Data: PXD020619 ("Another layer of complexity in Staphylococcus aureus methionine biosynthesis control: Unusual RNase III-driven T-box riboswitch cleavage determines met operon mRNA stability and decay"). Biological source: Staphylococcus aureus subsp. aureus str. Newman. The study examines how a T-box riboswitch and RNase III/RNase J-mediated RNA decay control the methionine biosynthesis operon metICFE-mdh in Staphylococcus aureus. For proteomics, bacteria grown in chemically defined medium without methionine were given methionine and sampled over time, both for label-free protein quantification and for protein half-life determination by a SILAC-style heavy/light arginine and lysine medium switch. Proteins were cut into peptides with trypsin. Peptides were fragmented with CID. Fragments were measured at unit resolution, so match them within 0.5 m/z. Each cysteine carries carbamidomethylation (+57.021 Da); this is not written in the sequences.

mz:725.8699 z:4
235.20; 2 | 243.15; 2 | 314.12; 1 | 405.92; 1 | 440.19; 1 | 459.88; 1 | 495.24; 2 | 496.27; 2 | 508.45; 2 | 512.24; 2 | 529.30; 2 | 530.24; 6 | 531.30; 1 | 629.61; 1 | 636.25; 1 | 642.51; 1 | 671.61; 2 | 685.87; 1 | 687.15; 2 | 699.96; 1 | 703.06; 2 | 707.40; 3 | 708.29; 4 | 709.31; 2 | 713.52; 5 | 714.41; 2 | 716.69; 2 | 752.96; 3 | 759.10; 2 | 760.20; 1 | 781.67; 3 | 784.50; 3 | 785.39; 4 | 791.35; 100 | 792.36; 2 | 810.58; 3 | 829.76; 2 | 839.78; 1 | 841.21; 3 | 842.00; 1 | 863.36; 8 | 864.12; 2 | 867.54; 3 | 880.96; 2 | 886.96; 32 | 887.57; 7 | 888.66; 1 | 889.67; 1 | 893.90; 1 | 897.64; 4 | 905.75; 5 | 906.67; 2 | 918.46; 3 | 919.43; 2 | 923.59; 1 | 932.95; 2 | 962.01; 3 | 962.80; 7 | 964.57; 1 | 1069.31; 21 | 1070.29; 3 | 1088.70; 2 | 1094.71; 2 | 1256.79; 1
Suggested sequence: NQATDPHPTGSSLK[Label:13C(6)15N(2)]PFLAYGPAIENMK[Label:13C(6)15N(2)], probability 99%
Modifications: a heavy SILAC label on K14 and a heavy SILAC label on K27; Theoretical neutral mass: 2899.4509 Da; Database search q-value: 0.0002; Protein: Penicillin binding protein 2 (pbpB, A0A0H3KCS5); Neutral mass: 2899.450 Da; Stretches of unproven order: N1-Q2, T4-D5, P8-Y19, A22-K27
Peak annotations: b2 (243.15); b5 (530.24); b5 M+1 (531.30); y6 (713.52); y6 M+1 (714.41); y21^3+ (759.10); y22^3+ (791.35); y7 (810.58); y24^3+ (863.36); y8 (867.54); y25^3+ (886.96); y20^2+ (1069.31); b21^2+ (1094.71)